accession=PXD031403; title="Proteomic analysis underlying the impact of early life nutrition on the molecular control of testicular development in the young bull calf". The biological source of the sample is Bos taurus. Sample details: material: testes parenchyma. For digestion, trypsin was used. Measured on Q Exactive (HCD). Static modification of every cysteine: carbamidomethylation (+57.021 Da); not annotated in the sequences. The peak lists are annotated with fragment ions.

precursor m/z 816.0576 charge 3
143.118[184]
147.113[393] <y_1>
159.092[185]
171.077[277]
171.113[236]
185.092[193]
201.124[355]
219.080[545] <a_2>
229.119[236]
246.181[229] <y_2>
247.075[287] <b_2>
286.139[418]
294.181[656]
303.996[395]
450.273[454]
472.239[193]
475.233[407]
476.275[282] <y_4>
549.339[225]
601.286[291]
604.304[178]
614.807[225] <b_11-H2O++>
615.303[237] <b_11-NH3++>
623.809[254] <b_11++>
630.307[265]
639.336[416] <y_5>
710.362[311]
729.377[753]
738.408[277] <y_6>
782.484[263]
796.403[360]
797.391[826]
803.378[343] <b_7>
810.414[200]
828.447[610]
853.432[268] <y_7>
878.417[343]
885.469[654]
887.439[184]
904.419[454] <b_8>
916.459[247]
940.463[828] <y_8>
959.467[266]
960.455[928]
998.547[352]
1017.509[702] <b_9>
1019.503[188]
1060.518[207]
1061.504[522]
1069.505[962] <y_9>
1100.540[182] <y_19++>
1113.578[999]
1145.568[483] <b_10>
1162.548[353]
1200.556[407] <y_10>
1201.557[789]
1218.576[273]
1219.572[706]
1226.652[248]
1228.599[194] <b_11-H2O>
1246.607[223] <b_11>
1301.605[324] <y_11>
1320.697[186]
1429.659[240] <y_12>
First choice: DMEALRSTIQTMESDVYTEVK
Probability correct: 99%
Modified residues: none | Elemental formula: C102H168N26O39S2 | Precursor error: +4.3 ppm | Bond coverage: 14 of 20 | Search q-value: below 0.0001 | Organism: Bos taurus | Measured neutral mass: 2445.151 Da | Order not fixed by the main ion series: D1-M2, E3-S7, T18-E19
Looks chimeric with: KEDVGTVVGIDLGTTYSCVGVFK (3+, m/z 815.42): y_2 294.18, y_4 450.27, b_4 472.24, y_5 549.34, b_6 630.31, b_7 729.38, y_7 796.40, b_8 828.45, b_9 885.47, y_8 959.47, b_10 998.55, y_9 1060.52, b_11 1113.58